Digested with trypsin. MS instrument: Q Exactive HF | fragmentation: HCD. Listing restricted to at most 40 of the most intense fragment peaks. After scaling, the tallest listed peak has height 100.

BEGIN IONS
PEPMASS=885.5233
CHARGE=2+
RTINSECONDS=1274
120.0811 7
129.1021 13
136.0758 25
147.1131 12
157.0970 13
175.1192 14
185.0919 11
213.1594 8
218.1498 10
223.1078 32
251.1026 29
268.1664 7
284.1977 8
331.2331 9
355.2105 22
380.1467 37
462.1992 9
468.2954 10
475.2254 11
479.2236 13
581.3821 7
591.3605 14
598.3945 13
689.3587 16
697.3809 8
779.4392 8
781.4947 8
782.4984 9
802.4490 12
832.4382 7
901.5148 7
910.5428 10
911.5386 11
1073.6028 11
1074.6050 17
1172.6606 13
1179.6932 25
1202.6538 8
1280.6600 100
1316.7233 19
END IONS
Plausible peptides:
1) VIAAVHPGLWQPAVLAK (0.99)
Monoisotopic mass: 1769.0352 Da
Precursor mass error: -1.8 ppm
Intensity explained: 25%
Bond coverage: 8 of 16
Neutral mass: 1769.032 Da
Explained peaks: 1179.6932 = y11 | 1316.7233 = y12 | 591.3605 = b6 | 598.3945 = y6 | 129.1021 = y1-H2O | 1172.6606 = b11 | 147.1131 = y1 | 218.1498 = y2 | 331.2331 = y3 | 284.1977 = b3 | 779.4392 = y15(2+) | 213.1594 = b2 | 268.1664 = internal PGL